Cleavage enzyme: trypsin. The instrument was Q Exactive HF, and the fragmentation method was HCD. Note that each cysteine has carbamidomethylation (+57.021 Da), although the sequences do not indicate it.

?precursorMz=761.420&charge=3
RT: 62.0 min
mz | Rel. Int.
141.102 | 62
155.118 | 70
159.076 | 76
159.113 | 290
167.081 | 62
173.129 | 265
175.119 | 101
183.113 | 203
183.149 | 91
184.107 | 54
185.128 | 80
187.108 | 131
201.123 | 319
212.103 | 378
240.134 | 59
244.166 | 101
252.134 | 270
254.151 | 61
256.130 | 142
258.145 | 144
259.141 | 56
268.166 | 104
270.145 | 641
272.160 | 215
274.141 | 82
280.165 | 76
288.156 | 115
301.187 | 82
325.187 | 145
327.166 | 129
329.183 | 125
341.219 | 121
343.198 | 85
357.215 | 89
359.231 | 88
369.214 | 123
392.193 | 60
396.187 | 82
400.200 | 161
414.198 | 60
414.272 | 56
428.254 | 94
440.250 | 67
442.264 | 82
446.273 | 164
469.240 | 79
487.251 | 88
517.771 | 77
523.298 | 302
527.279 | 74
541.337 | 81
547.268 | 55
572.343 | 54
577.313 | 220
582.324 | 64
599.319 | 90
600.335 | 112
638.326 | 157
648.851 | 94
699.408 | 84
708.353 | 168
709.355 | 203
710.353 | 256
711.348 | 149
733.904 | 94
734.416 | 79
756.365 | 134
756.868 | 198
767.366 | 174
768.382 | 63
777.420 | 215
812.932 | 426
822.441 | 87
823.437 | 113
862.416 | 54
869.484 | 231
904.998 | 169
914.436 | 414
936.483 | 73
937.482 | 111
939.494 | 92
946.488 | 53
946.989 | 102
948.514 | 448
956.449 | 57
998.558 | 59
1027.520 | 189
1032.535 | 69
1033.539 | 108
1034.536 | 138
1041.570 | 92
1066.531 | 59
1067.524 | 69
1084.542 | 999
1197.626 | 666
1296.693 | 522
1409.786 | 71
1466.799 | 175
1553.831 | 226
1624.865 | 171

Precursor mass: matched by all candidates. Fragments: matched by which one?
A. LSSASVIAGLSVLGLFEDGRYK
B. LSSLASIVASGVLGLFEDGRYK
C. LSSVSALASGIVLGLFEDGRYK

C. Matched b and y ions by option: 18 for A, 13 for B and 23 for C.

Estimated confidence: 99%
Peak annotations:
y(4)	523.298
y(5)	638.326
y(6)	767.366
y(7)	914.436
y(8)	1027.520
y(9)	1084.542
y(10)	1197.626
y(10)++	599.319
y(11)	1296.693
y(11)++	648.851
y(12)	1409.786
y(13)	1466.799
y(13)++	733.904
y(14)	1553.831
y(14)++	777.420
y(15)	1624.865
y(15)++	812.932
y(16)++	869.484
y(17)++	904.998
y(18)++	948.514
y(20)++	1041.570
b(2)	201.123
b(3)	288.156
y(9)-H2O	1066.531
y(9)-NH3	1067.524
b(2)-H2O	183.113
b(3)-H2O	270.145
b(4)-H2O	369.214
b(6)-H2O	527.279
a(2)	173.129
internal SA	159.076
internal SV-CO	159.113
internal AL	185.128
internal SV	187.108
internal VSA-H2O	240.134
internal SAL-H2O	254.151
internal SSV-H2O	256.130
internal VSA	258.145
internal SAL	272.160
internal SSV	274.141
internal LASG	329.183
internal SALA	343.198
internal SGIV	357.215